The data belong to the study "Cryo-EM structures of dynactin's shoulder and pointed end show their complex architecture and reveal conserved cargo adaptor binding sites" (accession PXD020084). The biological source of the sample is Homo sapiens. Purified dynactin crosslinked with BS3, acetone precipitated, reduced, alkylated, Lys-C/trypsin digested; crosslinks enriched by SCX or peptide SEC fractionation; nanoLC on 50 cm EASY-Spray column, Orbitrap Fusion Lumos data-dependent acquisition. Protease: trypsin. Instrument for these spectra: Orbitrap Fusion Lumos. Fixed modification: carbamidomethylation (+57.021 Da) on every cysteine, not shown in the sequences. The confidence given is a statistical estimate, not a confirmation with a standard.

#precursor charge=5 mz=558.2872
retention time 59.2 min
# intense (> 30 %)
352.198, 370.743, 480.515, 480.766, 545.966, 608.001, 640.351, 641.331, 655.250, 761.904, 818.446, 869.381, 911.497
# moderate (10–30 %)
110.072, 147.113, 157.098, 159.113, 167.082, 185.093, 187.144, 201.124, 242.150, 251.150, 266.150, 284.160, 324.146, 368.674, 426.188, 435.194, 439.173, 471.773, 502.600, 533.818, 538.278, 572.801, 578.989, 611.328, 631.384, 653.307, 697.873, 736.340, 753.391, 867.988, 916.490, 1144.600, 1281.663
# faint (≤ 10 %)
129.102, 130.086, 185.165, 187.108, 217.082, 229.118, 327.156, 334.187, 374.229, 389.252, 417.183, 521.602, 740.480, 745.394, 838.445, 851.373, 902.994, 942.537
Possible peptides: {"TLHWDTDPSVLQLHSDSDLGRGPIK": "99%"}
Mods: none
Monoisotopic mass: 2786.3988 Da
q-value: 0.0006
Protein: Cytoplasmic dynein 1 intermediate chain 2 (DYNC1I2, Q13409)
Position in protein: 113-137
Order not shown by the fragments: T1-H3, T6-D7, S15-D16, S17-D18, L19-I24
Fragment assignments: 147.11 [y1] | 740.48 [y7] | 370.74 [y7(2+)] | 942.54 [y9] | 471.77 [y9(2+)] | 1144.60 [y11] | 572.80 [y11(2+)] | 1281.66 [y12] | 641.33 [y12(2+)] | 697.87 [y13(2+)] | 761.90 [y14(2+)] | 818.45 [y15(2+)] | 545.97 [y15(3+)] | 867.99 [y16(2+)] | 578.99 [y16(3+)] | 911.50 [y17(2+)] | 608.00 [y17(3+)] | 640.35 [y18(3+)] | 352.20 [b3] | 538.28 [b4] | 653.31 [b5] | 327.16 [b5(2+)] | 869.38 [b7] | 435.19 [b7(2+)] | 129.10 [y1-H2O] | 130.09 [y1-NH3] | 753.39 [y14-NH3(2+)] | 334.19 [b3-H2O] | 736.34 [b6-H2O] | 368.67 [b6-H2O(2+)] | 851.37 [b7-H2O] | 426.19 [b7-H2O(2+)] | 187.14 [a2] | 157.10 [internal-PS-CO] | 159.11 [internal-SV-CO] | 167.08 [internal-PS-H2O] | 185.09 [internal-PS] | 187.11 [internal-SV] | 201.12 [internal-DL-CO] | 217.08 [internal-DT] | 229.12 [internal-DL] | 242.15 [internal-LQ] | 251.15 [internal-LH] | 266.15 [internal-PSV-H2O] | 284.16 [internal-PSV] | 324.15 [internal-HW] | 439.17 [internal-HWD] | 110.07 [Imm-H]